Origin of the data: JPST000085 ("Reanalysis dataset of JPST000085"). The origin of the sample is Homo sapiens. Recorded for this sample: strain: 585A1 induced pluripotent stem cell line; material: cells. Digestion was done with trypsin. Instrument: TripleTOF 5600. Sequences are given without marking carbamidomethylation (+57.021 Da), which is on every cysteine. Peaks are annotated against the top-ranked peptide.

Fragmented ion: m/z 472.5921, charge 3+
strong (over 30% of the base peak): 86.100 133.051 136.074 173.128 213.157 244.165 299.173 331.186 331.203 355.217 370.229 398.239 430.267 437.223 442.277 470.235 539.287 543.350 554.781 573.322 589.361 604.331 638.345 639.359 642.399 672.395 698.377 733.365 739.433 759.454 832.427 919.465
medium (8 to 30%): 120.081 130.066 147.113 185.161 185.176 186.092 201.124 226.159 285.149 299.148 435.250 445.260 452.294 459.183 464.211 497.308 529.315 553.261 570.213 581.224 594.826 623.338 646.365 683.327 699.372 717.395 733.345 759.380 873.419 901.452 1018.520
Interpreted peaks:
- y1, 147.11
- a2, 185.16
- b2, 213.16
- y2, 244.17
- int(LGQ), 299.17
- y3, 331.20
- b4, 398.24
- y4, 430.27
- b5, 497.31
- y5, 543.35
- y6, 672.40
- y7, 832.43
- b8, 873.42
- y8-H2O, 901.45
- y8, 919.47
- y9, 1018.52
Match: VLGQVSCELVSPK
Confidence in the match: high
Elemental formula: C61H106N16O20S; Monoisotopic mass: 1414.7490 Da; Bond coverage: 10 of 12; From protein: Exosome complex component RRP45 (EXOSC9, Q06265); Protein positions: 55-67; Species: Homo sapiens; Precursor neutral mass: 1414.754 Da; Stretches of unproven order: V1-L2, G3-Q4